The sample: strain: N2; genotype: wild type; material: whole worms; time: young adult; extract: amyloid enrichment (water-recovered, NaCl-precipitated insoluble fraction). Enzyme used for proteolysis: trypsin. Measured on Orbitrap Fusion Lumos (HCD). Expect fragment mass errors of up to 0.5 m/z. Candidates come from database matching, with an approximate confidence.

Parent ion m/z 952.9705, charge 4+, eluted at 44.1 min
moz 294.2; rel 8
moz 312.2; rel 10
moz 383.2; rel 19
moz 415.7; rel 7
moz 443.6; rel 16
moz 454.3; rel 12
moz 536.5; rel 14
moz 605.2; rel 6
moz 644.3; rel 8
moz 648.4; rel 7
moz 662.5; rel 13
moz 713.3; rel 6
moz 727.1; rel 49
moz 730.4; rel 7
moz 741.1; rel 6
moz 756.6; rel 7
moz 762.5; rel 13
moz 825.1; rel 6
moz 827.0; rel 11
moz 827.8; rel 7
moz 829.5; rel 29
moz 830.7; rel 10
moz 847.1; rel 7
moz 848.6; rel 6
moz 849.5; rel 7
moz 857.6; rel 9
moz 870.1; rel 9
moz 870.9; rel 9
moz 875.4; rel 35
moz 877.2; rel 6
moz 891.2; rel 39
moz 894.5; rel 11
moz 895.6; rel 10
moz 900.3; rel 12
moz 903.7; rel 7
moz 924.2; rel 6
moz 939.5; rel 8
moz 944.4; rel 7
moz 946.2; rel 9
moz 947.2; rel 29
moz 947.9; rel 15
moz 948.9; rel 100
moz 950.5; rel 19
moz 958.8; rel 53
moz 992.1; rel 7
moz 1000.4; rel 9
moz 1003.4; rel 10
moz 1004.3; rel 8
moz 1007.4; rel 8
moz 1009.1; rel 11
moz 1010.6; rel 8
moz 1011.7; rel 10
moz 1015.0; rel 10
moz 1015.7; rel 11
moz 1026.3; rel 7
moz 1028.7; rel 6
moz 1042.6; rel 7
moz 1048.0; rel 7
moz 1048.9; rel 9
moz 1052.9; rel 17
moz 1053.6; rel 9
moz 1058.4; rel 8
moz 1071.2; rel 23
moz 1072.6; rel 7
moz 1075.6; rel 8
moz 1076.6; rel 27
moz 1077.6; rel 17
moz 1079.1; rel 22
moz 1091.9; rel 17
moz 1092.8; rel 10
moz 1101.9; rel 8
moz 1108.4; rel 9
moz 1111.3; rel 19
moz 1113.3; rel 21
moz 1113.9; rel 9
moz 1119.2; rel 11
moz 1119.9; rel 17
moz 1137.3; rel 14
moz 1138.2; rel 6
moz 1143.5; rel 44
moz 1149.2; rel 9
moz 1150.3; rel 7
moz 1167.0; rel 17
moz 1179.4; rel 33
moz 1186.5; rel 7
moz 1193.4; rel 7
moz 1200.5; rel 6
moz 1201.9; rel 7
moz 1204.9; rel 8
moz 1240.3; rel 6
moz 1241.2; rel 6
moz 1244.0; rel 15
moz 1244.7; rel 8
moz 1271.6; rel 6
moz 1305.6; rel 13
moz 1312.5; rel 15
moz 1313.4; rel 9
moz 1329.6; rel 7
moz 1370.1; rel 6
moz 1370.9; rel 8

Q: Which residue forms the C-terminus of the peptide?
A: The residue is arginine (R).

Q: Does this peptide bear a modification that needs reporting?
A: Yes. On the peptide: cyclisation to pyroglutamate on the N-terminus.

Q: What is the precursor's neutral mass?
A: With 1.00728 as the proton mass, (m/z − 1.00728) × 4 = 3807.853 Da.

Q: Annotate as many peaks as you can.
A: 644.3 -> y5, 829.5 -> y7, 536.5 -> y9++, 1329.6 -> y11, 894.5 -> y15++, 958.8 -> y16++, 1015.0 -> y17++, 1079.1 -> y18++, 1143.5 -> y19++, 1179.4 -> y20++, 1244.0 -> y21++, 1312.5 -> y22++, 875.4 -> y22+++, 312.2 -> b3, 383.2 -> b4, 454.3 -> b5, 1058.4 -> b10, 1186.5 -> b11, 662.5 -> b12++, 727.1 -> b13++, 762.5 -> b14++, 827.0 -> b15++, 891.2 -> b16++, 947.9 -> b17++, 1011.7 -> b18++, 1053.6 -> y9-H2O, 294.2 -> b3-H2O, 830.7 -> y7 iso1

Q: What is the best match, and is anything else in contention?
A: [Gln->pyro-Glu]-QTVAAQAKNYQHEAEQLQESLEEEIEGKNEILR (prob. 0.99)

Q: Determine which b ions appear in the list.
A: b3, b4, b5, b10, b11, b12, b13, b14, b15, b16, b17 and b18.

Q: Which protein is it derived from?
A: Myosin-4 (unc-54, P02566), residues 1336 to 1368.

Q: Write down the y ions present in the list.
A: y5, y7, y9, y11, y15, y16, y17, y18, y19, y20, y21 and y22.